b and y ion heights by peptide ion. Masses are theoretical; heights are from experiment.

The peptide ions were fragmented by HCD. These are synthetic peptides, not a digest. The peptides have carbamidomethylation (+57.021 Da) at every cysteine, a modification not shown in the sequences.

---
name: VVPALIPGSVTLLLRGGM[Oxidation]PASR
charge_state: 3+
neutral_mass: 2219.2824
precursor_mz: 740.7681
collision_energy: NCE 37
Mz: [175.119,199.144,296.197,424.214,430.241,480.318,537.298,593.840,644.364,737.414,765.925,814.451,870.993,896.032,927.535,963.054,980.077,1011.580]
ab: [868,1376,228,341,585,329,291,161,317,300,735,10000,1116,1613,1110,513,3188,1010]
ion: ["y1","b2","b3","y8^2","y4","b5","y10^2","y11^2","y12^2","y14^2","y15^2","y16^2","y17^2","b18^2","y18^2","y19^2","b20^2","y20^2"]

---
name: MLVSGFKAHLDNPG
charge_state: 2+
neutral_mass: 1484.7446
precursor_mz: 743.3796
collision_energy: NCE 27
Mz: [173.092,245.132,287.135,344.200,402.162,431.232,486.260,488.254,515.246,528.267,542.802,571.783,600.316,621.317,635.322,652.305,657.337,677.859,705.864,723.342,763.417,834.454,851.437,971.513,998.505,1055.527,1084.597,1142.559,1199.624,1241.627,1313.667,1354.711]
ab: [10000,9463,1925,2542,447,752,663,240,423,204,296,1647,1580,3689,664,1031,8745,1532,883,863,250,839,1018,1677,764,2155,1147,5063,2236,2720,3708,234]
ion: ["y2","b2","y3","b3","y4","b4","b9^2","b5","y5","y10^2","b10^2","y11^2","b11^2","y12^2","b6","y6","b12^2","y13^2","b13^2","y7","b7","b8","y8","b9","y9","y10","b10","y11","b11","y12","b12","y13"]

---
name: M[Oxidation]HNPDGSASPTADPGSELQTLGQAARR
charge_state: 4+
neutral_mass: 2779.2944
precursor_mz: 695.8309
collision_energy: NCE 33
Mz: [175.119,201.122,285.102,306.116,334.626,378.142,399.145,413.661,436.757,457.177,495.271,496.197,500.786,505.703,533.613,556.227,557.328,611.224,621.849,623.326,652.336,658.374,665.365,668.246,693.876,742.402,755.278,799.916,826.315,835.434,872.506,885.958,913.347,934.485,978.001,1013.519,1297.511]
ab: [222,15,729,84,34,136,1059,182,37,275,797,23,62,59,26,44,223,229,73,1011,59,34,212,214,579,10000,371,939,557,978,25,874,555,1875,275,43,19]
ion: ["y1","y5^3","b2","b5^2","b6^2","b7^2","b3","b8^2","y8^2","b9^2","y14^3","b4","y9^2","b10^2","y15^3","b11^2","y10^2","b5","y11^2","y18^3","y19^3","y6","y12^2","b6","y13^2","y14^2","b7","y15^2","b8","y16^2","y8","y17^2","b9","y18^2","y19^2","y20^2","b13"]

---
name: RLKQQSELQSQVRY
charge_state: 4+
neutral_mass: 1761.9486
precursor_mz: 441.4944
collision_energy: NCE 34
Mz: [176.120,182.081,263.677,270.192,327.706,338.182,398.287,400.223,435.743,437.251,492.285,526.346,556.315,565.309,599.831,652.341,741.437,780.400,870.479,983.563]
ab: [179,10000,451,1891,485,3062,1621,489,5679,8965,4050,608,748,4919,763,6333,452,332,1111,305]
ion: ["b4^3","y1","b4^2","b2","b5^2","y2","b3","b10^3","b7^2","y3","b8^2","b4","b9^2","y4","b10^2","y5","b6","y6","b7","b8"]

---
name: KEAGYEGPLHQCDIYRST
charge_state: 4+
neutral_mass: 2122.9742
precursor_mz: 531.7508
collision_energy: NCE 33
Mz: [120.066,258.145,320.177,329.182,339.658,363.199,386.203,463.891,526.262,549.267,590.264,639.346,646.806,678.309,695.333,723.843,735.331,743.325,754.373,788.365,914.404,1042.462,1179.521]
ab: [4477,1122,442,514,496,1157,3425,761,10000,7139,4552,2719,966,928,3392,7160,654,2026,1155,883,1106,1765,879]
ion: ["y1","b2","y5^2","b3","b6^2","y3","b4","y11^3","y4","b5","y9^2","y5","y10^2","b6","y11^2","y12^2","b7","b13^2","y6","y13^2","y7","y8","y9"]

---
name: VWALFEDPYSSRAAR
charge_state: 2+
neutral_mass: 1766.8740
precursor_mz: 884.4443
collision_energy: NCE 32
Mz: [175.119,286.155,317.193,357.192,454.241,470.276,511.754,576.276,617.345,647.358,649.810,706.352,741.870,746.387,834.910,861.414,907.474,1022.501,1151.544,1298.612,1482.734,1593.770]
ab: [759,1256,181,1880,10000,370,446,202,172,73,133,357,438,93,501,492,3225,201,237,311,167,180]
ion: ["y1","b2","y3","b3","y8^2","b4","y9^2","y10^2","b5","y6","y11^2","y12^2","y13^2","b6","y14^2","b7","y8","y9","y10","y11","y13","b14"]

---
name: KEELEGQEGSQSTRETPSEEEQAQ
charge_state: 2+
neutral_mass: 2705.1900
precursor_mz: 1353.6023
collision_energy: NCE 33
Mz: [147.076,218.114,258.145,346.172,387.187,475.215,500.271,604.257,629.314,686.336,733.300,780.368,814.394,895.414,917.385,943.437,1000.458,1018.432,1051.977,1087.490,1116.499,1181.020,1215.549,1245.049,1280.568,1289.555,1302.581,1303.576,1404.624,1491.656]
ab: [3484,2798,2255,2690,5166,864,3853,1432,10000,2673,493,390,4338,712,9736,5513,1267,1588,1986,1451,3127,4844,1210,6196,6626,1405,630,1053,781,650]
ion: ["y1","y2","b2","y3","b3","y4","b4","y5","b5","b6","y6","b14^2","b7","b16^2","y8","b8","b9","y9","b19^2","b10","b20^2","b21^2","b11","b22^2","b23^2","y23^2","b12","y11","y12","y13"]

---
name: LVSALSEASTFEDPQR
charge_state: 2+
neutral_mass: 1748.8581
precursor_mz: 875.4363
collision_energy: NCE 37
Mz: [175.119,213.160,300.192,303.178,371.229,400.230,484.313,515.257,571.345,644.300,700.388,791.368,892.416,979.448,1050.485,1179.528,1266.560,1379.644,1450.681,1537.713]
ab: [1119,1300,671,101,414,10000,68,551,19,240,28,374,401,978,929,463,1344,328,118,326]
ion: ["y1","b2","b3","y2","b4","y3","b5","y4","b6","y5","b7","y6","y7","y8","y9","y10","y11","y12","y13","y14"]

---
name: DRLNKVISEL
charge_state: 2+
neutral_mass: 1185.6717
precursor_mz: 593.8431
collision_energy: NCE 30
Mz: [132.102,261.145,272.135,314.182,348.177,363.716,385.219,420.259,461.261,463.775,499.262,528.296,536.330,560.329,627.357,688.424,726.426,802.467,839.510,915.551,926.542,1055.584]
ab: [1428,1855,848,225,4834,2402,659,4133,1765,1809,2181,7427,5361,251,3774,203,6528,123,10000,341,1594,688]
ion: ["y1","y2","b2","b5^2","y3","b6^2","b3","b7^2","y4","b8^2","b4","b9^2","y9^2","y5","b5","y6","b6","y7","b7","y8","b8","b9"]

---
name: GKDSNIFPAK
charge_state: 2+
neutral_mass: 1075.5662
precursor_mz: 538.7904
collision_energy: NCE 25
Mz: [147.113,186.124,218.150,301.151,315.203,381.693,388.183,430.219,446.232,462.271,465.738,502.226,510.280,575.355,615.310,689.398,762.378,776.430,859.431,891.457,930.468]
ab: [2466,6704,947,1969,10000,171,533,216,44,3940,71,428,1259,1094,1636,959,3208,2627,268,8848,1438]
ion: ["y1","b2","y2","b3","y3","b7^2","b4","b8^2","y8^2","y4","b9^2","b5","y9^2","y5","b6","y6","b7","y7","b8","y8","b9"]

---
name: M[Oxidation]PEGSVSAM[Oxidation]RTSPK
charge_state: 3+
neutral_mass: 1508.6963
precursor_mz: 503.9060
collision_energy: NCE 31
Mz: [147.113,244.166,245.095,331.198,374.138,403.713,431.159,447.229,496.763,518.192,540.279,568.790,588.346,617.260,633.311,681.838,735.382,806.419,893.451,1136.573]
ab: [1116,4119,2773,776,1665,1315,371,5122,4473,483,2252,8696,283,745,7974,10000,591,680,1946,388]
ion: ["y1","y2","b2","y3","b3","y7^2","b4","y8^2","y9^2","b5","y10^2","y11^2","y5","b6","y12^2","y13^2","y6","y7","y8","y11"]